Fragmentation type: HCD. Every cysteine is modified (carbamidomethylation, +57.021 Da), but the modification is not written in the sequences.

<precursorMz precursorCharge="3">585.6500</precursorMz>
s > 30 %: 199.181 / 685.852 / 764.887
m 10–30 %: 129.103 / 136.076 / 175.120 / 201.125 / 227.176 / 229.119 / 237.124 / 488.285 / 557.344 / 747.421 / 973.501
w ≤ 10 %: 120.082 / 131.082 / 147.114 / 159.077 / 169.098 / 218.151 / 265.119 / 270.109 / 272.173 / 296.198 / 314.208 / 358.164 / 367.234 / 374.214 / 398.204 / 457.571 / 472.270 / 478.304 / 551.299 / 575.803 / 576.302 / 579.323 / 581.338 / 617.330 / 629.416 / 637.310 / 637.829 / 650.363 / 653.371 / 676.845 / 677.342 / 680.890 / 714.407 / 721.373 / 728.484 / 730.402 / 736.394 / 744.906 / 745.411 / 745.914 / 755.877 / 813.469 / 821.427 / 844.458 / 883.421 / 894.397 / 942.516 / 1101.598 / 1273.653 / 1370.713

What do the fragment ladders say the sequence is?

Given a precursor m/z of 585.6500 and a charge of 3+, the neutral mass equals 1753.928 Da.

Here is the y series, read from the C-terminus and starting from water plus a proton (19.018):
y1 175.120: +156.102 = R
y? 488.285: +313.165 = a gap that this step does not resolve
y? 617.330: +129.045 = tentatively E
y? 730.402: +113.072 = L/I
y? 844.458: +114.056 = N
y? 973.501: +129.043 = E
y? 1101.598: +128.097 = K
y? 1273.653: +172.055 = maybe D + G; order not shown
y? 1370.713: +97.060 = P
Whole peptide (MH+) minus the last y ion: 384.22 = a gap that this step does not resolve

Starting from a proton (1.007), the b series reads from the N-terminus:
b2 227.176: +226.169 = tentatively L/I + L/I
b3 314.208: +87.032 = S

b 314.208 plus y 1370.713 differs from the neutral mass plus two protons by 71.02 = A

So far the sequence reads (226.169 Da)SAP(172.055 Da)KENL(129.045 Da)(313.165 Da)R, with masses in place of the unread parts. L is written for L/I.

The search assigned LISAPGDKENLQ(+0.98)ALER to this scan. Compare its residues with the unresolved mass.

226.169 Da is LI, whose residues add up to 226.168.
172.055 Da is GD, whose residues add up to 172.048.
129.045 Da is Q(+0.98), whose residues add up to 129.043.
313.165 Da is ALE, whose residues add up to 313.164.
Whole peptide: calculated 1753.921 Da, measured 1753.928.

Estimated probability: 99%
What each peak is:
- 131.082: SA-CO internal
- 159.077: SA internal
- 169.098: AP internal
- 175.120: y1
- 199.181: a2
- 201.125: IS internal
- 227.176: b2
- 270.109: PGD internal
- 296.198: b3-H2O
- 314.208: b3
- 367.234: b4-H2O
- 398.204: PGDK internal
- 488.285: y4
- 551.299: y9++
- 617.330: y5
- 676.845: y12-H2O++
- 677.342: y12-NH3++
- 685.852: y12++
- 721.373: y13++
- 730.402: y6
- 755.877: y14-H2O++
- 764.887: y14++
- 821.427: y15++
- 844.458: y7
- 973.501: y8
- 1101.598: y9
- 1273.653: y11
- 1370.713: y12